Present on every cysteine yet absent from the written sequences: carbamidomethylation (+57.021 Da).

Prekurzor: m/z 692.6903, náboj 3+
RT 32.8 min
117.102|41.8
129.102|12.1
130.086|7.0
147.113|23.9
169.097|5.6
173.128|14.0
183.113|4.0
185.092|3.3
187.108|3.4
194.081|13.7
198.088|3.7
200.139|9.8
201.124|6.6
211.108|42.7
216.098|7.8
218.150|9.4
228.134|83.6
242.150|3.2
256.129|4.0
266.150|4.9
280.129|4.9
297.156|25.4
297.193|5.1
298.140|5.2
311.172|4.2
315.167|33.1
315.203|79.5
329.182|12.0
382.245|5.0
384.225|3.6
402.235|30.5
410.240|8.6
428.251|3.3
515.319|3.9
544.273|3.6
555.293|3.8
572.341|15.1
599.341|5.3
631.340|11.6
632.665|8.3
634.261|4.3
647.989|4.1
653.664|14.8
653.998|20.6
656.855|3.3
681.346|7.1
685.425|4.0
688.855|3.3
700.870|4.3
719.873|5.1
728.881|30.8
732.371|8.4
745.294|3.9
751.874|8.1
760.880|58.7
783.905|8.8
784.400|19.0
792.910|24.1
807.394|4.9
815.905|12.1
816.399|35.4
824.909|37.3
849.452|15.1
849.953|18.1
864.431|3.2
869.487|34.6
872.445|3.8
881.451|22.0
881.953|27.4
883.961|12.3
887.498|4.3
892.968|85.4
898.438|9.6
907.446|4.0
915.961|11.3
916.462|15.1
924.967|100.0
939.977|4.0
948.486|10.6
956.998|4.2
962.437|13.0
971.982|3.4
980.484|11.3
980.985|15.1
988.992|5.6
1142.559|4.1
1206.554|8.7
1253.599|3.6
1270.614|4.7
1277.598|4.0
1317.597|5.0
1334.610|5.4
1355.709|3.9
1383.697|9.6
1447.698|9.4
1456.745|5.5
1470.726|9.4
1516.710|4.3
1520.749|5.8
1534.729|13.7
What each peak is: 147.113 -> y1, 218.150 -> y2, 315.203 -> y3, 402.235 -> y4, 515.319 -> y5, 572.341 -> y6, 685.425 -> y7, 887.498 -> y8, 631.340 -> y11(2+), 688.855 -> y12(2+), 732.371 -> y13(2+), 1520.749 -> y14, 760.880 -> y14(2+), 824.909 -> y15(2+), 924.967 -> y17(2+), 988.992 -> y18(2+), 228.134 -> b2, 315.167 -> b3, 428.251 -> b4, 129.102 -> y1-H2O, 130.086 -> y1-NH3, 201.124 -> y2-NH3, 297.193 -> y3-H2O, 384.225 -> y4-H2O, 869.487 -> y8-H2O, 599.341 -> y11-CH4SO(2+), 656.855 -> y12-CH4SO(2+), 728.881 -> y14-CH4SO(2+), 751.874 -> y14-H2O(2+), 792.910 -> y15-CH4SO(2+), 815.905 -> y15-H2O(2+), 816.399 -> y15-NH3(2+), 872.445 -> y16-H2O(2+), 892.968 -> y17-CH4SO(2+), 915.961 -> y17-H2O(2+), 916.462 -> y17-NH3(2+), 956.998 -> y18-CH4SO(2+), 980.484 -> y18-NH3(2+), 211.108 -> b2-NH3, 297.156 -> b3-H2O, 298.140 -> b3-NH3, 410.240 -> b4-H2O, 200.139 -> a2, 169.097 -> int(PA), 185.092 -> int(SP), 198.088 -> int(QS-H2O), 216.098 -> int(QS), 242.150 -> int(LQ), 256.129 -> int(SPA), 311.172 -> int(QSL-H2O), 329.182 -> int(QSL), 980.985 -> y18-NH3(2+) M+1
Interpretation: VQSLQGSDM[+15.9949]ARW[+15.9949]LGLSPAK, probability 0.90
Molecular formula: C89H146N26O29S | Theoretical neutral mass: 2075.0470 Da | Error: +1.0 ppm | Intensity explained: 69% | Measured neutral mass: 2075.049 Da

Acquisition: The sample was prepared from Prevotella intermedia ATCC 25611 = DSM 20706. Prevotella intermedia was fractionated into membrane, soluble, detergent-extracted inner membrane and outer membrane vesicle samples to characterise its O-glycoproteome. Some membrane and vesicle samples were partially deglycosylated with trifluoromethanesulfonic acid. Proteins were separated by SDS-PAGE into 12 gel segments, digested and analysed by LC-MS/MS. Cleavage enzyme: trypsin. Measured on Orbitrap Fusion Lumos.